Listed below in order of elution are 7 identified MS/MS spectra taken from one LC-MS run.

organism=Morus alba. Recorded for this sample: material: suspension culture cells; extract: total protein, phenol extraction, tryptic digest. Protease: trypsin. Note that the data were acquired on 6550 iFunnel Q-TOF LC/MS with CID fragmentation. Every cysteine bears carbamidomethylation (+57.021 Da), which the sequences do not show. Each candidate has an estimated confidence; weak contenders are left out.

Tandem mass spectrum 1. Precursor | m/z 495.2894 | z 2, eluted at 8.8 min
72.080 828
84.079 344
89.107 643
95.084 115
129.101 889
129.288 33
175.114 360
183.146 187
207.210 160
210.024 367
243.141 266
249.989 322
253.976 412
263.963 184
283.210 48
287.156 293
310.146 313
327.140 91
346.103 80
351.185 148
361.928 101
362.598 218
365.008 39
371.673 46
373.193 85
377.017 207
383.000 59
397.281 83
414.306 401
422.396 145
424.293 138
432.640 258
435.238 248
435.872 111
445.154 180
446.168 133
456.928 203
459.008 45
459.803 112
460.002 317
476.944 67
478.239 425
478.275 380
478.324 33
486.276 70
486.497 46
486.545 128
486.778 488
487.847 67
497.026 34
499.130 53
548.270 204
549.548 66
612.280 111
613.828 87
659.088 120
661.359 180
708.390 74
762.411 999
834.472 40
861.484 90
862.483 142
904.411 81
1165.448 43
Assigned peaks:
548.27 y5
661.36 y6
762.41 y7
861.48 y8
373.19 y7-NH3^2+
424.29 b4-H2O
486.28 p-H2O^2+
486.78 p-NH3^2+
72.08 Imm-V
Potential peptides:
- KVTITGSQR: 99%
Backbone bonds with an ion: 4 of 8; Order not fixed by the main ion series: T5-R9

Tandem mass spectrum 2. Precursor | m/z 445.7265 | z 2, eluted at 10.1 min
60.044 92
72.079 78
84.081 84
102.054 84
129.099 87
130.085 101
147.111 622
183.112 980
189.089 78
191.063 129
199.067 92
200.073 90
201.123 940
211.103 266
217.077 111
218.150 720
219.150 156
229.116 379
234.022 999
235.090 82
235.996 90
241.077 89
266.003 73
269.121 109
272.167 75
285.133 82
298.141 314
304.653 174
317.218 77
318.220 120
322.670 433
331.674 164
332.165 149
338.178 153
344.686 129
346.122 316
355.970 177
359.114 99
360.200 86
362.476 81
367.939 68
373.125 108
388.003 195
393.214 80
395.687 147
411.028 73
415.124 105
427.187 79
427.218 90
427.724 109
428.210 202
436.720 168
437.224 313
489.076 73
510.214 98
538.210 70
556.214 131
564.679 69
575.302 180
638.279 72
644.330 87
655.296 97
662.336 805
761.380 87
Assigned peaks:
147.11 y1
218.15 y2
317.22 y3
575.30 y5
662.34 y6
331.67 y6^2+
229.12 b2
130.09 y1-NH3
644.33 y6-H2O
322.67 y6-H2O^2+
298.14 b3-H2O
427.19 b4-H2O
556.21 b5-H2O
655.30 b6-H2O
102.05 a1
201.12 a2
436.72 p-H2O^2+
346.12 SEE internal
60.04 Imm-S
72.08 Imm-V
84.08 Imm-K-NH3
Potential peptides:
- EVSEEVAK: 98%
Backbone bonds with an ion: 5 of 7; Order not fixed by the main ion series: E1-V2

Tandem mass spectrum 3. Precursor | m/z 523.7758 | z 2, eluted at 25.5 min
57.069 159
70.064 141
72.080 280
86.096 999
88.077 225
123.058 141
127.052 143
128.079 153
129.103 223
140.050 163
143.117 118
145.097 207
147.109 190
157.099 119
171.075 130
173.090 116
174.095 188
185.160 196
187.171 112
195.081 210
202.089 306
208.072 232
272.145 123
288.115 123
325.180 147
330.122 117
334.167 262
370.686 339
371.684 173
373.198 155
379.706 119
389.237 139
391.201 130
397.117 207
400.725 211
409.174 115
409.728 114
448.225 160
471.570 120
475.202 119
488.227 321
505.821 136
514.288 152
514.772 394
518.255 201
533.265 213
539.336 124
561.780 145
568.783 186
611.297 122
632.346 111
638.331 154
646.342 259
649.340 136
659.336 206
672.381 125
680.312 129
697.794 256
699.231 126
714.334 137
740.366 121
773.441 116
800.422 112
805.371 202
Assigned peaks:
533.27 y4
646.34 y5
173.09 b2
288.12 b3
145.10 a2
514.77 p-H2O^2+
86.10 Imm-L/I
Potential peptides:
- TADIIQETR: 95%
Backbone bonds with an ion: 4 of 8; Order not fixed by the main ion series: T1-A2, Q6-R9

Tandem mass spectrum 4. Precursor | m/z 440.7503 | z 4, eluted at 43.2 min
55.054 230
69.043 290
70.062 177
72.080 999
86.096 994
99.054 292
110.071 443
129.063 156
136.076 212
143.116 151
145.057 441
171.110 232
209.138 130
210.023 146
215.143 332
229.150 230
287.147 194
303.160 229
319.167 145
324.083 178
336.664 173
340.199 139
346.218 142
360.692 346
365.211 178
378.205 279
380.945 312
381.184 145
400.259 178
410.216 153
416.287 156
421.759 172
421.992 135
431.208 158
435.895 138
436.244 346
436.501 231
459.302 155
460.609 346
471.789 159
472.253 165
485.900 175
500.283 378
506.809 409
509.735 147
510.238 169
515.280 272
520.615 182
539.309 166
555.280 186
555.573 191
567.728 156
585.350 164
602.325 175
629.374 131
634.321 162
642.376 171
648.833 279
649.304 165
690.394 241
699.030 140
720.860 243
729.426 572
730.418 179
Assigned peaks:
729.43 y6
365.21 y6^2+
421.76 y7^2+
506.81 y9^2+
690.39 y13^2+
460.61 y13^3+
539.31 y15^3+
381.18 b4
649.30 b7
410.22 b9^2+
436.24 p-H2O^4+
436.50 p-NH3^4+
70.06 Imm-P
72.08 Imm-V
86.10 Imm-L/I
110.07 Imm-H
Potential peptides:
- GSVHPNGVAVITLDRPK: 90%
Backbone bonds with an ion: 7 of 16; Order not fixed by the main ion series: G1-S2, V3-H4, P5-G7, T12-K17

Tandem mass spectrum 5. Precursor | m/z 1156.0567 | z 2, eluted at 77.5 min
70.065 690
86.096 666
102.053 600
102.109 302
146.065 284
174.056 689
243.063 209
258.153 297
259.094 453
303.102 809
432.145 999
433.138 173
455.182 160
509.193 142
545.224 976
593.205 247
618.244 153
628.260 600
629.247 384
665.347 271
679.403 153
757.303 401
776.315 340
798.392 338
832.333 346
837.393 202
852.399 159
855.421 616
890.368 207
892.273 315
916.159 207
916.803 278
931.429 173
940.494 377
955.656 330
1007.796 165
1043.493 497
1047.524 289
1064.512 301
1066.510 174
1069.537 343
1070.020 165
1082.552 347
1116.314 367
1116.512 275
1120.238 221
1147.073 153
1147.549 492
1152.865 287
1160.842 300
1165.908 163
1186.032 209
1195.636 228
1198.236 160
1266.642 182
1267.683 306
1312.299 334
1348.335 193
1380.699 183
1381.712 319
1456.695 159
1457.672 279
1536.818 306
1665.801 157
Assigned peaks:
798.39 y7
855.42 y8
1082.55 y10
1195.64 y11
1380.70 y13
1536.82 y15
940.49 y18^2+
1069.54 y20^2+
174.06 b1
303.10 b2
432.15 b3
545.22 b4
832.33 b7
1456.70 b13
628.26 b5-H2O
757.30 b6-H2O
146.07 a1
1147.07 p-H2O^2+
1147.55 p-NH3^2+
259.09 EE internal
86.10 Imm-L/I
Potential peptides:
- (ac)-MEEITEGVNAINIGSGDTYKK: 99%
Backbone bonds with an ion: 11 of 20; Order not fixed by the main ion series: T5-E6, N9-A10, N12-I13, S15-K21

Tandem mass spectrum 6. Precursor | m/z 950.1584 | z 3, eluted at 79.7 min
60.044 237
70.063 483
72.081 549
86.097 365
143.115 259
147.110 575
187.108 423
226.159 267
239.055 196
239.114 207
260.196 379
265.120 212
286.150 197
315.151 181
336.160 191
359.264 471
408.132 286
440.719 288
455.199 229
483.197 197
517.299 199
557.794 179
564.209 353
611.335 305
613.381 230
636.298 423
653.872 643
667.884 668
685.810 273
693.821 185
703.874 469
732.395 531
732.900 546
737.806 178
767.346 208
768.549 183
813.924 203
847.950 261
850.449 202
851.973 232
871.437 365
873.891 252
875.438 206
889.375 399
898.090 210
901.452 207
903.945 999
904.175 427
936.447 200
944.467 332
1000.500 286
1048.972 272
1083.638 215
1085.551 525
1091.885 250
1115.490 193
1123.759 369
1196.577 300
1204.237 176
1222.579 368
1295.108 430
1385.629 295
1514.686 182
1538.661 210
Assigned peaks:
147.11 y1
260.20 y2
359.26 y3
850.45 y7
1222.58 y10
1385.63 y11
1514.69 y12
226.16 b2
611.34 b11^2+
667.88 b12^2+
732.40 b13^2+
813.92 b14^2+
871.44 b15^2+
1295.11 b22^2+
1048.97 b18-NH3^2+
944.47 p-NH3^3+
70.06 Imm-P
72.08 Imm-V
86.10 Imm-L/I
732.90 b13^2+ M+1
Potential peptides:
- KPAHIFLDELGIEYDEQDNYVVIK: 90%
Backbone bonds with an ion: 10 of 23; Order not fixed by the main ion series: K1-P2, A3-G11, E16-Q17, D18-V21

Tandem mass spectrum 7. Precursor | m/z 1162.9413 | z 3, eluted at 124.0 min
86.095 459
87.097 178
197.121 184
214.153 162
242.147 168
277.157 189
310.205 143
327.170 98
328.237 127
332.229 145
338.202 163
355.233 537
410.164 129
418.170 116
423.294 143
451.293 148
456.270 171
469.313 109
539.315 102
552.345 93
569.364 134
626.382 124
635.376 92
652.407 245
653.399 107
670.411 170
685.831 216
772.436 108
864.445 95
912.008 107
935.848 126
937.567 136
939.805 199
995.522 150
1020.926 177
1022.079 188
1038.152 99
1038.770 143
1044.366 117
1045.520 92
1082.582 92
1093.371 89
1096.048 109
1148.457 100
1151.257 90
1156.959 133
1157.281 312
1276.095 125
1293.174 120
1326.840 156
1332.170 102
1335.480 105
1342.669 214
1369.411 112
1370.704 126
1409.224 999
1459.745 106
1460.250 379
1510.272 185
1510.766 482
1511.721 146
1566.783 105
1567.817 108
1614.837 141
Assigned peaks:
332.23 y3
864.45 y8
1370.70 y12
685.83 y12^2+
1332.17 y24^2+
1409.22 y26^2+
1459.75 y27^2+
1510.27 y28^2+
1566.78 y29^2+
242.15 b2
355.23 b3
569.36 b5
670.41 b6
937.57 b9
1614.84 y30-NH3^2+
338.20 b3-NH3
451.29 b4-NH3
552.35 b5-NH3
652.41 b6-H2O
653.40 b6-NH3
214.15 a2
1156.96 p-H2O^3+
1157.28 p-NH3^3+
86.10 Imm-L/I
1510.77 y28^2+ M+1
Potential peptides:
- QLLLTTPGLGEYISGAILFEETLYQSTTDGKK: 90%
Backbone bonds with an ion: 10 of 31; Order not fixed by the main ion series: Q1-L2, P7-G8, G10-E20, E21-Y24, Q25-D29, G30-K32